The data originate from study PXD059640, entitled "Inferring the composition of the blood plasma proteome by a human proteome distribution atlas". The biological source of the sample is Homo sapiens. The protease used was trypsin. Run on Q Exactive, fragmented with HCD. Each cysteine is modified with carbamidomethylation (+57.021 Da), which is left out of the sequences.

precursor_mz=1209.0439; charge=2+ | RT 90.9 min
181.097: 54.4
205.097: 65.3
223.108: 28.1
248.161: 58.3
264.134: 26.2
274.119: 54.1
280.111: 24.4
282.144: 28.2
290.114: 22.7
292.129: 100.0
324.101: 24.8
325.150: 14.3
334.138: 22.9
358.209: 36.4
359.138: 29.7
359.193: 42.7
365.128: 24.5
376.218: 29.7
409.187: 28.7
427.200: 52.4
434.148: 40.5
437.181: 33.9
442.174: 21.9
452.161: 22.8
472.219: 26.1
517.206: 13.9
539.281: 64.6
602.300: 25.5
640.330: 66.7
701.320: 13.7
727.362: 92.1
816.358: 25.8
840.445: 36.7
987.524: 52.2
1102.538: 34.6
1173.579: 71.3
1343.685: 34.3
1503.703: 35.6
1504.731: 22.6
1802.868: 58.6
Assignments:
- 248.161: y2
- 376.218: y3
- 539.281: y4
- 640.330: y5
- 727.362: y6
- 840.445: y7
- 1102.538: y9
- 1173.579: y10
- 1343.685: y12
- 1503.703: y13
- 1802.868: y16
- 205.097: b2
- 292.129: b3
- 358.209: y3-H2O
- 359.193: y3-NH3
- 274.119: b3-H2O
- 437.181: b4-H2O
- 264.134: a3
- 324.101: int. YC
- 334.138: int. ADF
- 359.138: int. CPT
- 517.206: int. PTTCG
Candidate sequences:
#1 FGSYCPTTCGIADFLSTYQTK (99%)
Modifications: only the fixed ones | Protein match: Fibrinogen gamma chain (FGG, P02679) | Location: 41-61 | Measured neutral mass: 2416.073 Da | Order taken from the database: F1-G2, Y4-C5, P6-T8, G10-I11, D13-F14, T20-K21